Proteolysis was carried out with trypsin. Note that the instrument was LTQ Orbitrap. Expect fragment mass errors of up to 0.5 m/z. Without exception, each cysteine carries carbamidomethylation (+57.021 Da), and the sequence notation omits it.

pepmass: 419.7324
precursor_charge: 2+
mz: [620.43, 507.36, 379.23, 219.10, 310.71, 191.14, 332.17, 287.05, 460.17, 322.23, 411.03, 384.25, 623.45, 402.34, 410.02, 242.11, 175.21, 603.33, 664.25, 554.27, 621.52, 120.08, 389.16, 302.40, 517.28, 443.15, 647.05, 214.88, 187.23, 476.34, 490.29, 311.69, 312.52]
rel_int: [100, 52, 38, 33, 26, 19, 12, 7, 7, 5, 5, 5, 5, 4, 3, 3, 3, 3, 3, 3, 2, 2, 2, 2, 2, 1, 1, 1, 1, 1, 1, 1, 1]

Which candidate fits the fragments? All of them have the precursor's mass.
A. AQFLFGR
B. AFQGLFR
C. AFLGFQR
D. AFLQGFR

AFLQGFR, listed as D. Matched ions (b and y): 5 for A, 8 for B, 9 for C and 12 for D.

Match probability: 99%
Fragment annotation:
mz,ion
120.08,Imm-F
175.21,y1
191.14,a2
219.10,b2
310.71,y5 2+
322.23,y2
332.17,b3
379.23,y3
384.25,y6 2+
460.17,b4
507.36,y4
517.28,b5
603.33,y5-NH3
620.43,y5
621.52,y5 M+1
664.25,b6